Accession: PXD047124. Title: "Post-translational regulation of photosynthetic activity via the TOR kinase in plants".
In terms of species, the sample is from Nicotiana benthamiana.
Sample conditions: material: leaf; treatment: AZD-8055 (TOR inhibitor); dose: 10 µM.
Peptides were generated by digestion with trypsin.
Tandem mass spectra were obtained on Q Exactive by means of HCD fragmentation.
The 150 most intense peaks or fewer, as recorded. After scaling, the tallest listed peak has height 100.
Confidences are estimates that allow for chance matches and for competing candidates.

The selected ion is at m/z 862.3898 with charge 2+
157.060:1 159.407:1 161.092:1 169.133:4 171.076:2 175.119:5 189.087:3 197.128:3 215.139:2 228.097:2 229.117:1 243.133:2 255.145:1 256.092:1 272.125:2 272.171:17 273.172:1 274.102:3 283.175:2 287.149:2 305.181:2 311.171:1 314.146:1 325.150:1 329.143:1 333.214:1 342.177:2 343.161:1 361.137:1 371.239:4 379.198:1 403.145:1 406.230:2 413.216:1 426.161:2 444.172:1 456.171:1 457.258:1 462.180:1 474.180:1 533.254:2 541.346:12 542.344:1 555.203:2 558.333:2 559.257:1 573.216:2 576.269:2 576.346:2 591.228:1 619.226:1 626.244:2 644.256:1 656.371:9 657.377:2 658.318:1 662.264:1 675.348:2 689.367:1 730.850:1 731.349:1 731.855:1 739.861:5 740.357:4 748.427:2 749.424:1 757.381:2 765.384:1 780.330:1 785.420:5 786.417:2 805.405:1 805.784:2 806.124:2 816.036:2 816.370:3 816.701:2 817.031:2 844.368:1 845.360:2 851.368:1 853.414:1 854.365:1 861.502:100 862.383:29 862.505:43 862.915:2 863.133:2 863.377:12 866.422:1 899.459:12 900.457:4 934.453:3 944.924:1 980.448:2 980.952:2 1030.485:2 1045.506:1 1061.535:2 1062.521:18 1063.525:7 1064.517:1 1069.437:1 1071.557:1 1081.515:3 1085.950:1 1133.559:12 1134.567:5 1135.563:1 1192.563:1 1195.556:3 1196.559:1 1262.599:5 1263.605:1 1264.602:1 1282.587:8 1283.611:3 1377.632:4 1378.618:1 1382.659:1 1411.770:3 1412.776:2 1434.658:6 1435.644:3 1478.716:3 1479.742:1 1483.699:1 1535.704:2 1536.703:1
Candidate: TSTGDEAYNEN[+0.9840]GLVPR
How sure: 0.99
PTMs: deamidation on N11; Molecular formula: C71H110N20O30; Precursor error: -2.7 ppm; Explained intensity: 34%; Cleavages seen: 13 of 15; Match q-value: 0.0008; Observed mass: 1722.765 Da; Order not fixed by the main ion series: T1-S2, G12-L13
Marked peaks: 1062.521 y9 | 272.171 y2 | 899.459 y8 | 1133.559 y10 | 541.346 y5 | 656.371 y6 | 1063.525 y9 isotope | 1434.658 y13 | 1262.599 y11 | 785.420 y7 | 1134.567 y10 isotope | 175.119 y1 | 900.457 y8 isotope | 1377.632 y12 | 169.133 internal-VP-28 | 371.239 y3 | 274.102 internal-TGD | 197.128 internal-VP | 189.087 b2 | 1535.704 y14 | 573.216 b6-18 | 171.076 b2-18 | 657.377 y6 isotope | 272.125 b3-18 | 786.417 y7 isotope | 161.092 a2 | 1264.602 y11 2nd isotope | 542.344 y5 isotope | 591.228 b6 | 662.264 b7 | 1263.605 y11 isotope | 462.180 b5 | 644.256 b7-18 | 1045.506 y9-17 | 273.172 y2 isotope | 1536.703 y14 isotope | 444.172 b5-18 | 1135.563 y10 2nd isotope | 361.137 internal-STGD | 329.143 b4-18 | 403.145 internal-TGDE | 255.145 y2-17 | 256.092 internal-TGD-18